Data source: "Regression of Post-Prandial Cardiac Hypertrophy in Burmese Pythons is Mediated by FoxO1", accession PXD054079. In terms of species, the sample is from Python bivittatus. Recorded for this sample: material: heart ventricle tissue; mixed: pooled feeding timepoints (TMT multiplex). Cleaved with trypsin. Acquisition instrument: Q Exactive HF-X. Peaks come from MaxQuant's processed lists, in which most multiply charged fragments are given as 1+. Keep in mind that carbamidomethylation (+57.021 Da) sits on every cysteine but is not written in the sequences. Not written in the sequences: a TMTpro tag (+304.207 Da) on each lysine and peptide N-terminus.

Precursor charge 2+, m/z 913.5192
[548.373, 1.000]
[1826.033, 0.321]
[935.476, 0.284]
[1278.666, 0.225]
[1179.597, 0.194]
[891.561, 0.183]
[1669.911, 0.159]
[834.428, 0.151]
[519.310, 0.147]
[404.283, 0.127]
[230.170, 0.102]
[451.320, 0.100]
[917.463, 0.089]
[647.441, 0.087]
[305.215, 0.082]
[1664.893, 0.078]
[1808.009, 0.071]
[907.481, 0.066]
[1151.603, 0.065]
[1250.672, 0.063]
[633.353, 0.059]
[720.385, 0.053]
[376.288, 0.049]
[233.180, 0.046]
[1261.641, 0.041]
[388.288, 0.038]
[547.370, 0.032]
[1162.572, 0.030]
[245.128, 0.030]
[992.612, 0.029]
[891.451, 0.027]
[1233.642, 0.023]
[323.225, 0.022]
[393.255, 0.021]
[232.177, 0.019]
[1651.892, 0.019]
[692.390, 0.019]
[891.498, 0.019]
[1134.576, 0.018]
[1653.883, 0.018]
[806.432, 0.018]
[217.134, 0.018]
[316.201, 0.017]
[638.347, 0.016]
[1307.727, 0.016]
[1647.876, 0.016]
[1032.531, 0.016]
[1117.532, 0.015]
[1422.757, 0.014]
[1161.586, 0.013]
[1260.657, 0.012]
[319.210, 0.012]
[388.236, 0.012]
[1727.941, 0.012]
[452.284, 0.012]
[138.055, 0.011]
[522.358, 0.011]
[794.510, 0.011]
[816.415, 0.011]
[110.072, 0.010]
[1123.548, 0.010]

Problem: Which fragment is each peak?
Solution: 451.320 [y1]; 548.373 [y2]; 647.441 [y3]; 794.510 [y4]; 891.561 [y5]; 992.612 [y6]; 1307.727 [y9]; 1422.757 [y10]; 404.283 [b1]; 519.310 [b2]; 633.353 [b3]; 720.385 [b4]; 834.428 [b5]; 935.476 [b6]; 1032.531 [b7]; 1179.597 [b8]; 1278.666 [b9]; 816.415 [b5-H2O]; 917.463 [b6-H2O]; 1161.586 [b8-H2O]; 1162.572 [b8-NH3]; 1260.657 [b9-H2O]; 1261.641 [b9-NH3]; 376.288 [a1]; 692.390 [a4]; 806.432 [a5]; 907.481 [a6]; 1151.603 [a8]; 1250.672 [a9]; 1826.033 [parent]; 217.134 [PF-CO internal]; 245.128 [PF internal]; 305.215 [cleaved tag]

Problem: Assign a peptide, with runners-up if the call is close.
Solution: {"VDNSNTPFVPK": "99%"}

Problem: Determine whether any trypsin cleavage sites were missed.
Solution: Count: 0.

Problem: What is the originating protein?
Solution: Exosome complex component 10 (EXOSC10, A0A9F2Q2K7), residues 187 to 197.

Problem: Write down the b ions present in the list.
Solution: b1, b2, b3, b4, b5, b6, b7, b8 and b9.